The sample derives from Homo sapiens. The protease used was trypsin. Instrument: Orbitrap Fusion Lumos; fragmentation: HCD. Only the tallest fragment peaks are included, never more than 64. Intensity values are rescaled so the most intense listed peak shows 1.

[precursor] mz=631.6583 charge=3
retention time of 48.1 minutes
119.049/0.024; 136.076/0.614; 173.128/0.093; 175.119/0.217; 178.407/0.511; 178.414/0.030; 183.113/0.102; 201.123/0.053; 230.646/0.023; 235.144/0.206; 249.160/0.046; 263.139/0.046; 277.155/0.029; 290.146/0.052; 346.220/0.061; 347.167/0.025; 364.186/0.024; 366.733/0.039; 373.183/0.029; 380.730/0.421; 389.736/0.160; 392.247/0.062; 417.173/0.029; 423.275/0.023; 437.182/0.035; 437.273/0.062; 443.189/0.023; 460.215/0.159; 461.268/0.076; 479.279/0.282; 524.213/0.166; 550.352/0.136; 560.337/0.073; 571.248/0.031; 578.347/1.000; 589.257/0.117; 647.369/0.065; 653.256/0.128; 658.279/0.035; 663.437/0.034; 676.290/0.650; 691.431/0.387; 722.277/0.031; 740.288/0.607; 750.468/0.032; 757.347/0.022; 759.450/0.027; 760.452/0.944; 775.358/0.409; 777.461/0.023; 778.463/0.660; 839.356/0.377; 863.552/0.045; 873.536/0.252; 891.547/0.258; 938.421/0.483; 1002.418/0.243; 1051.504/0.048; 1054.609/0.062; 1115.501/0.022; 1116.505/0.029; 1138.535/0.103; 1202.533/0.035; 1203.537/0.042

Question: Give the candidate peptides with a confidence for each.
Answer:
#1 [TMTpro]-SSVISIYVSESM[Oxidation]DR: firm, 99%

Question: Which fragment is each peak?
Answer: 136.08 = immonium Y, 173.13 = IS-CO internal, 175.12 = y1, 183.11 = IS-H2O internal, 201.12 = IS internal, 235.14 = YV-CO internal, 249.16 = IY-CO internal, 263.14 = YV internal, 277.16 = IY internal, 290.15 = y2, 364.19 = SIY internal, 373.18 = y3-CH4SO, 392.25 = b1, 437.18 = y3, 460.22 = y4-CH4SO, 461.27 = b2-H2O, 479.28 = b2, 524.21 = y4, 550.35 = a3, 560.34 = b3-H2O, 578.35 = b3, 589.26 = y5-CH4SO, 653.26 = y5, 663.44 = a4, 676.29 = y6-CH4SO, 691.43 = b4, 722.28 = y6-H2O, 740.29 = y6, 750.47 = a5, 760.45 = b5-H2O, 775.36 = y7-CH4SO, 778.46 = b5, 839.36 = y7, 863.55 = a6, 873.54 = b6-H2O, 891.55 = b6, 938.42 = y8-CH4SO, 1002.42 = y8, 1051.50 = y9-CH4SO, 1054.61 = b7, 1115.50 = y9, 1116.51 = y9 13C, 1138.54 = y10-CH4SO, 1202.53 = y10, 1203.54 = y10 13C

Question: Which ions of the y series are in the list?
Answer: y1, y2, y3, y4, y5, y6, y7, y8, y9 and y10.

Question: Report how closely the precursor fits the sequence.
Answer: A theoretical m/z of 631.6580 puts the error at +0.5 ppm.

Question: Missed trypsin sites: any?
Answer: None.

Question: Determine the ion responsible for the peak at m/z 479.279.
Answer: m/z 479.279, ion b2, the first 2 residues (SS), charge 1+.